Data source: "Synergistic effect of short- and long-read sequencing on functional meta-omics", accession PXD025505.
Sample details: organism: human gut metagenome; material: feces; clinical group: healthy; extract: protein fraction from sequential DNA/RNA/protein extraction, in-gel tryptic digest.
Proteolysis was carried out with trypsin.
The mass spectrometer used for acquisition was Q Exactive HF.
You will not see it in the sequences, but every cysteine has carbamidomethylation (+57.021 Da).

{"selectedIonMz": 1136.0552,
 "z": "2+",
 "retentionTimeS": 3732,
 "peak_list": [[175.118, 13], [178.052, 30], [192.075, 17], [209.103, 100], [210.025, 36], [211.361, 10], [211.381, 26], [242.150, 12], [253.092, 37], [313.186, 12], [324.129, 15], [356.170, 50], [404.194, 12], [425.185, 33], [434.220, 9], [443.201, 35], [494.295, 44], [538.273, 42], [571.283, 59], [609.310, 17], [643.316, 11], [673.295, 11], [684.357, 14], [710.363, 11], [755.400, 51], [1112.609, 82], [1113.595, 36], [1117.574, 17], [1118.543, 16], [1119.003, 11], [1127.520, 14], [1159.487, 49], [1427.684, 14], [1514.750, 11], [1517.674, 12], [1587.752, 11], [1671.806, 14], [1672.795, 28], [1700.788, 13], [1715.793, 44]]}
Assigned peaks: 434.220: y4, 571.283: y5 +H, 684.357: y6 +I, 755.400: y7 +A, 1112.609: y10 +PFI, 1427.684: y13 +AED, 1514.750: y14 +S, 1715.793: y16 +SN, 209.103: b2 +AH, 356.170: b3 +F, 443.201: b4 +S, 643.316: b6 +IS, 1159.487: b11, 1587.752: b15, 1700.788: b16 +I, 425.185: b4-H2O, 538.273: b5-H2O, 1127.520: precursor-NH3(2+)
Rank 1: AHFSISNSAEDPFIAIHAESK
Confidence: secure
PTMs: none | Chemical formula: C101H151N27O33 | Calculated monoisotopic mass: 2270.0968 Da | Matched intensity: 60% | Bonds covered: 12 of 20 | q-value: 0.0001 | Residues the ladder does not order: A1-H2, A9-D11, P12-I14, A18-K21